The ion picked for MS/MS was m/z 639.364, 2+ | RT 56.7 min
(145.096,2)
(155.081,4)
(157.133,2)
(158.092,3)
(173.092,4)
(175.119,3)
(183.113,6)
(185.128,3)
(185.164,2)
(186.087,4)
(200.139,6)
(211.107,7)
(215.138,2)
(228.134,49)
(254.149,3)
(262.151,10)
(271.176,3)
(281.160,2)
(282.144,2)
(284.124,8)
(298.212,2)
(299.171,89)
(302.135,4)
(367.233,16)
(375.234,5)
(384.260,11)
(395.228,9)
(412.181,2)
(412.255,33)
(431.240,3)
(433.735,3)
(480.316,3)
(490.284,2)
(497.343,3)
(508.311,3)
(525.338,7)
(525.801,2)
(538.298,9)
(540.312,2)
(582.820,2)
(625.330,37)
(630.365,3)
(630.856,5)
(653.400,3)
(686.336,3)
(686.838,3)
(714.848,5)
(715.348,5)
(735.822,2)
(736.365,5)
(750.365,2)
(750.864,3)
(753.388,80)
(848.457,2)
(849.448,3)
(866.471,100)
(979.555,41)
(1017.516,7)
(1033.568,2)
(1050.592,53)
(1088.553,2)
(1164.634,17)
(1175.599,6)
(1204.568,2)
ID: INALLQSYISR
Assignment confidence: 0.99
Elemental formula: C57H96N16O17
Share of listed intensity explained: 86%
Bond coverage: 10 of 10
Protein: Pre-mRNA-splicing factor brr2 (brr2, Q9UT24)
Residues: 1097-1107
Protein's organism: Schizosaccharomyces pombe
Stretches of unproven order: none
Peak annotations: 157.133 internal AL-CO | 158.092 y1-NH3 | 175.119 y1 | 185.128 internal AL | 186.087 internal NA | 200.139 a2 | 211.107 b2-NH3 | 228.134 b2 | 262.151 y2 | 271.176 a3 | 281.160 b3-H2O | 282.144 b3-NH3 | 298.212 internal ALL | 299.171 b3 | 375.234 y3 | 384.260 a4 | 395.228 b4-NH3 | 412.255 b4 | 433.735 y7++ | 490.284 y8++ | 497.343 a5 | 508.311 b5-NH3 | 525.338 b5 | 525.801 y9++ | 538.298 y4 | 582.820 y10++ | 625.330 y5 | 630.856 parent-NH3++ | 653.400 b6 | 736.365 y6-NH3 | 753.388 y6 | 848.457 y7-H2O | 849.448 y7-NH3 | 866.471 y7 | 979.555 y8 | 1033.568 y9-NH3 | 1050.592 y9 | 1164.634 y10
Likely co-fragmented peptide: ATEIAGPADAPNDFLHFK (3+, m/z 638.65): 173.092 b2 | 302.135 b3 | 431.240 y3 | 1017.516 y8 | 1088.553 y9

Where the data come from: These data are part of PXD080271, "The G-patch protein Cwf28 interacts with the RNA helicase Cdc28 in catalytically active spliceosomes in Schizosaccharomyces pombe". Source species: Schizosaccharomyces pombe. Sample details: strain: h- cwf28-TAP::KanMX4; genotype: Cwf28 C-terminally TAP-tagged; material: tandem affinity purification eluate from cells; treatment: bait: Cwf28-TAP; medium: YE + 5S, 32 °C; extract: tandem affinity purification, tryptic digest. Peptides were generated by digestion with trypsin. For these measurements the instrument was LTQ Orbitrap Elite and fragmentation was done by HCD.